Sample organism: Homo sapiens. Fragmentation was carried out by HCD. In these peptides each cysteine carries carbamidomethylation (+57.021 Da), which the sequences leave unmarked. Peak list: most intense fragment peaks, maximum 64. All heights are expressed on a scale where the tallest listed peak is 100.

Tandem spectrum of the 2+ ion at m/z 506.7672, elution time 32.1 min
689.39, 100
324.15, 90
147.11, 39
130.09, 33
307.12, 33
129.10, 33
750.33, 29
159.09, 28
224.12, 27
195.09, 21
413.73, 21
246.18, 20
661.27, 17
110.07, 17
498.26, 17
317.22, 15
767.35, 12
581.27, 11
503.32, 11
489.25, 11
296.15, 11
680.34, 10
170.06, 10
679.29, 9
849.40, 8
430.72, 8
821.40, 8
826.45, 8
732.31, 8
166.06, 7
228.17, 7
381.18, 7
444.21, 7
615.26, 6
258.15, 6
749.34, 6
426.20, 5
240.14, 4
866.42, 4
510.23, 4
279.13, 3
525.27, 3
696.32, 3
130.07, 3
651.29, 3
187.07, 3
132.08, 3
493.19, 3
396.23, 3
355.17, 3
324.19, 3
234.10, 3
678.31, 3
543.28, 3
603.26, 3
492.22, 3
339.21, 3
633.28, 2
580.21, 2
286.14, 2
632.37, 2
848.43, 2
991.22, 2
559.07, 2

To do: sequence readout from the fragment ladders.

Precursor (2+) at m/z 506.7672: neutral mass 1011.520 Da.

Start at 19.018 (water plus a proton) and follow the y series from the C-terminus:
y1 147.11: +128.09 = K
y2 246.18: +99.07 = V
y3 317.22: +71.04 = A
y5 503.32: +186.10 = a gap that fits S + V (order open)
y6 632.37: +129.05 = E
y7 689.39: +57.02 = G
y8 826.45: +137.06 = H
From: last y ion; to: whole peptide (MH+); difference: 186.08 = W

b series | from N-terminus | start H+ (1.007):
b2 324.15: +323.14 = a gap that fits H + W (order open)
b 696.32: +372.17 = a mass that would fit W + W
b 767.35: +71.03 = A
b 866.42: +99.07 = V
How far from the last b ion to MH+ minus water? 128.10 = K

Sequence with mass gaps: WHGE[186.10]AVK.

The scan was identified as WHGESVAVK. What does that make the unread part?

186.10 = SV (calculated 186.100)
The whole peptide comes to 1011.514 Da, against 1011.520 measured.

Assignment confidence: 99%
Peaks accounted for: y7 689.39, b2 324.15, y1 147.11, y1-NH3 130.09, y1-H2O 129.10, W immonium 159.09, int. HG 195.09, y8^2 413.73, y2 246.18, H immonium 110.07, p-NH3^2 498.26, y3 317.22, b7 767.35, y5 503.32, a2 296.15, y8 826.45, y2-H2O 228.17, int. SVA 258.15, b7-H2O 749.34, int. SVA-H2O 240.14, b8 866.42, b6 696.32, int. GE 187.07, b6-H2O 678.31, y6 632.37